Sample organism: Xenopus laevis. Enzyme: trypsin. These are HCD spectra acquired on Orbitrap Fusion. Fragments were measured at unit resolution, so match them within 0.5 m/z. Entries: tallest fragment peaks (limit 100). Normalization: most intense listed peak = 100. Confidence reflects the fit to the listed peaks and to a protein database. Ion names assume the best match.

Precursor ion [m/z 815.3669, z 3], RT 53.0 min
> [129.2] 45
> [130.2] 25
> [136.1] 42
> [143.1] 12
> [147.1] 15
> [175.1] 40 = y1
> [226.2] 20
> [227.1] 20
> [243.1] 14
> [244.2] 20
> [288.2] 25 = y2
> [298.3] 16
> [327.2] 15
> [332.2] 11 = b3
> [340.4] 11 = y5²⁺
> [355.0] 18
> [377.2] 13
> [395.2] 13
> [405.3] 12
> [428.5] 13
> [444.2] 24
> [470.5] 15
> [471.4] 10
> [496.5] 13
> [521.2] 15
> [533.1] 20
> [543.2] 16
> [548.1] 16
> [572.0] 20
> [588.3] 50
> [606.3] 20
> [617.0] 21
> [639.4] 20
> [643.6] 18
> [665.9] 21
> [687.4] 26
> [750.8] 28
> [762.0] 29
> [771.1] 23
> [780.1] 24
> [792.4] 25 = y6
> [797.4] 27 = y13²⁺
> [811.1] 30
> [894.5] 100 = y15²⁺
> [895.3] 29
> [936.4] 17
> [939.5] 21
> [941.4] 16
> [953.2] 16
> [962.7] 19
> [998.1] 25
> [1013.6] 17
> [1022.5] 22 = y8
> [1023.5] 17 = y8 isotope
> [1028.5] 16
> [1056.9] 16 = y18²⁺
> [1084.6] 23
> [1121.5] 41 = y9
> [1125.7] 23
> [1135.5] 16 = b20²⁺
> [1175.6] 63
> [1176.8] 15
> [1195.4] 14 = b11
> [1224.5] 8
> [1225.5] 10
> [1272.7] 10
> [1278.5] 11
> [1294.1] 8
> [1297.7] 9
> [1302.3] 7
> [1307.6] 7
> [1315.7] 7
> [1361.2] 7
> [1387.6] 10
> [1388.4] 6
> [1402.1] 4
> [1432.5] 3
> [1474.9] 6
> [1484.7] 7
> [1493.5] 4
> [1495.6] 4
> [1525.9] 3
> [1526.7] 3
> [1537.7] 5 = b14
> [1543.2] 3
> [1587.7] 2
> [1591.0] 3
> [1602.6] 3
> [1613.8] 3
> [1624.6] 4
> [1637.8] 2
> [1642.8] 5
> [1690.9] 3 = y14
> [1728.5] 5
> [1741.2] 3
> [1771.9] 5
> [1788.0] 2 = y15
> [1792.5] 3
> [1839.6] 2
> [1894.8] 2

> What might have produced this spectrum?
MAETSHPPNDDKVDDIMMELR (confidence 0.99)